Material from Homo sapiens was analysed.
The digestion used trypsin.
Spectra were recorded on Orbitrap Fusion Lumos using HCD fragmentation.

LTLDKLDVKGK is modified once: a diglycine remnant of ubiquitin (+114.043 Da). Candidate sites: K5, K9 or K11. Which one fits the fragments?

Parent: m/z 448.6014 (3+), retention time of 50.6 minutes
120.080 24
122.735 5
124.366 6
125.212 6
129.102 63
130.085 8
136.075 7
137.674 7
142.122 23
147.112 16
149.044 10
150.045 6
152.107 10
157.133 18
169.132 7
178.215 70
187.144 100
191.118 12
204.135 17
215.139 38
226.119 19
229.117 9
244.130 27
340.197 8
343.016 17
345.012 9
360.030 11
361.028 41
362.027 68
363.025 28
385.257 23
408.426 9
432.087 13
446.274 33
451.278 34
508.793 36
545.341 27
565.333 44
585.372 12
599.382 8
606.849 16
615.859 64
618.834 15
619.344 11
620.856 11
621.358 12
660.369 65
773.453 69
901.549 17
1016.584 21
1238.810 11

Looking at y1 at 147.112 and y2 at 204.135, the match is with K9, not with K11. K9 fits y3 at 446.274, y5 at 660.369 and y6 at 773.453; the alternative, K5, fails to. The peptide is LTLDKLDVK(gg)GK; the site is K9.

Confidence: 99%
Explained peaks:
y1	147.112
y2	204.135
y3	446.274
y4	545.341
y5	660.369
y6	773.453
y7	901.549
y7^2	451.278
y8	1016.584
y8^2	508.793
y9^2	565.333
y10^2	615.859
b2	215.139
y1-H2O	129.102
y1-NH3	130.085
y10-H2O^2	606.849
a2	187.144
int(LD)	229.117
int(DK)	244.130